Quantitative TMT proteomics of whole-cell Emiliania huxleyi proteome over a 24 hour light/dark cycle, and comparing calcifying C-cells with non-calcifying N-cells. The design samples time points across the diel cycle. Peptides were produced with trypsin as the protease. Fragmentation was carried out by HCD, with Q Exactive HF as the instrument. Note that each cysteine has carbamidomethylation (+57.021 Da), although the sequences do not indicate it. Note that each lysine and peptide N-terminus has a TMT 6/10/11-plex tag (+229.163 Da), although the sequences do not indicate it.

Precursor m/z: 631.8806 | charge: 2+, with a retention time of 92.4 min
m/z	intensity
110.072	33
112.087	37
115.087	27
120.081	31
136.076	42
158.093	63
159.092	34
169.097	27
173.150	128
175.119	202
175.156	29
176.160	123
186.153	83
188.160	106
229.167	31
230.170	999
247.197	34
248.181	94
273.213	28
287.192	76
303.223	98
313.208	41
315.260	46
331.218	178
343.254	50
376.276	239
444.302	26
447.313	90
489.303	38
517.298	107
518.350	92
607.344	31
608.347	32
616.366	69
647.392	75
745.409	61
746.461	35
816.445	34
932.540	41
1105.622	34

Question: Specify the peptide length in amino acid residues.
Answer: Its length is 7 residues.

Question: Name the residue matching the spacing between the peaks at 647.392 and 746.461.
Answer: The peaks are 99.069 apart, matching valine (V) with residue mass 99.068.

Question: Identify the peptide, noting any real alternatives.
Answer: TWVEAAK
Chance of being right: 99%

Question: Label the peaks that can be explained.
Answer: Imm-W 159.092; tag ion 230.170; a1 303.223; b1 331.218; y1 376.276; y2 447.313; a2 489.303; b2 517.298; y3 518.350; b3 616.366; y4 647.392; b4 745.409; y5 746.461; b5 816.445; y6 932.540

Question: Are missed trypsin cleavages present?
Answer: No, none.

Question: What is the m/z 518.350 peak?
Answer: The peak at m/z 518.350 is assigned to y3, which represents the last 3 residues (AAK), charge 1+.

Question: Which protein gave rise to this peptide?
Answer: Uncharacterized protein (EHUX00137_LOCUS39295, A0A7S3TJ36), residues 123 to 129 (shared; other genes: 2).